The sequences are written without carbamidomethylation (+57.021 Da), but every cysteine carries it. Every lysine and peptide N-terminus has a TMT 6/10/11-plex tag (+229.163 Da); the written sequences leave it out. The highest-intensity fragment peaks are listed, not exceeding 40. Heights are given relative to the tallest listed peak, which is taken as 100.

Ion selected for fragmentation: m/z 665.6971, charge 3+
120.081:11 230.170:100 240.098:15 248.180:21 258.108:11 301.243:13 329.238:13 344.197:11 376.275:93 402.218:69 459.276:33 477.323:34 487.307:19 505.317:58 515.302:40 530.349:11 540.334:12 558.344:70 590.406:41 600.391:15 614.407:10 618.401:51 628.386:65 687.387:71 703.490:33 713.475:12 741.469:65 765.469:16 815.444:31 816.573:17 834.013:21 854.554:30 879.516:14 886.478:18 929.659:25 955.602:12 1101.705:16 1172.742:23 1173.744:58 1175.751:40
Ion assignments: 376.275: y1 +K | 505.317: y2 +E | 618.401: y3 +L | 765.469: y4 +F | 879.516: y5 +N | 459.276: b3 +AAS | 558.344: b4 +V | 687.387: b5 +E | 815.444: b6 +Q | 886.478: b7 +A | 487.307: y2-H2O | 600.391: y3-H2O | 540.334: b4-H2O | 530.349: a4 | 120.081: Imm-F | 230.170: intact tag
Proposed sequence: AASVEQATENFLEK
How sure: 99%
PTMs: only the fixed ones | Theoretical neutral mass: 1994.0726 Da | Precursor error: -1.6 ppm | Explained intensity: 47% | Cleavages seen: 10 of 13 | Organism: Mus musculus

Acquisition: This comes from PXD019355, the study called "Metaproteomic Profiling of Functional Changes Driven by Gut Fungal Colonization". organism=Mus musculus. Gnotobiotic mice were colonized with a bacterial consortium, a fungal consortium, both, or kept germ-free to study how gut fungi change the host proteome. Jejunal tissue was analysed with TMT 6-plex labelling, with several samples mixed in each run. Conditions of this sample: material: jejunal tissue. Proteolysis: trypsin. Acquisition: HCD on Orbitrap Fusion Lumos.